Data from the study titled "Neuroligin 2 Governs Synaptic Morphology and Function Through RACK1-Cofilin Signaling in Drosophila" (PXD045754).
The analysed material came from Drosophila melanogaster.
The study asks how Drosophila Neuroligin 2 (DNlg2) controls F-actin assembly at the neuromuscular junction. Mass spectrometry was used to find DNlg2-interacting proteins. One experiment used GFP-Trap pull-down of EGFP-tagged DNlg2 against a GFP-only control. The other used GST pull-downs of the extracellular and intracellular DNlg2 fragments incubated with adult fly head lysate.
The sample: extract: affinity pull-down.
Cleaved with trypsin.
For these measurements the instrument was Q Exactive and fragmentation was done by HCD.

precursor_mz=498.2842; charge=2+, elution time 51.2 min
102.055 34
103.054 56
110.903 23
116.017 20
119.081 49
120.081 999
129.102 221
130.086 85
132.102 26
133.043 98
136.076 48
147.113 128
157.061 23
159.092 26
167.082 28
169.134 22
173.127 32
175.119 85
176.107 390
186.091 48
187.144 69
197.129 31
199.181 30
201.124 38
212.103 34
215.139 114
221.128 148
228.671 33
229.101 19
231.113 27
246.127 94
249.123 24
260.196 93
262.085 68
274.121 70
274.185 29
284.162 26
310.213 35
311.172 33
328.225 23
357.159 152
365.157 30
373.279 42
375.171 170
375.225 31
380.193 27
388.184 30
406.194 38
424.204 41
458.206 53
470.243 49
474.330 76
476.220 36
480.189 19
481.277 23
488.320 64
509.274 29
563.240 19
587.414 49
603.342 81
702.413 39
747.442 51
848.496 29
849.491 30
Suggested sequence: FTC[Carbamidomethyl]LTLLK (firm, 99%)
Chemical formula: C46H78N10O12S
Calculated monoisotopic mass: 994.5521 Da
Bonds covered: 7 of 7
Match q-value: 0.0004
Organism: Drosophila melanogaster
Residues the ladder does not order: none
Identified fragments:
102.055 34 unknown
103.054 56 unknown
110.903 23 unknown
116.017 20 unknown
119.081 49 unknown
120.081 999 imm. F
129.102 221 y1-H2O
130.086 85 y1-NH3
132.102 26 unknown
133.043 98 imm. C(cam)
136.076 48 unknown
147.113 128 y1
157.061 23 unknown
159.092 26 unknown
167.082 28 unknown
169.134 22 unknown
173.127 32 unknown
175.119 85 unknown
176.107 390 unknown
186.091 48 unknown
187.144 69 unknown
197.129 31 unknown
199.181 30 unknown
201.124 38 unknown
212.103 34 unknown
215.139 114 unknown
221.128 148 a2
228.671 33 unknown
229.101 19 unknown
231.113 27 b2-H2O
246.127 94 unknown
249.123 24 b2
260.196 93 y2
262.085 68 unknown
274.121 70 unknown
274.185 29 unknown
284.162 26 unknown
310.213 35 LTL-H2O internal
311.172 33 unknown
328.225 23 LTL internal
357.159 152 TC[Carbamidomethyl]L-H2O internal
365.157 30 unknown
373.279 42 y3
375.171 170 TC[Carbamidomethyl]L internal
375.225 31 unknown
380.193 27 unknown
388.184 30 unknown
406.194 38 unknown
424.204 41 unknown
458.206 53 unknown
470.243 49 unknown
474.330 76 y4
476.220 36 TC[Carbamidomethyl]LT internal
480.189 19 unknown
481.277 23 unknown
488.320 64 unknown
509.274 29 unknown
563.240 19 unknown
587.414 49 y5
603.342 81 unknown
702.413 39 unknown
747.442 51 y6
848.496 29 y7
849.491 30 unknown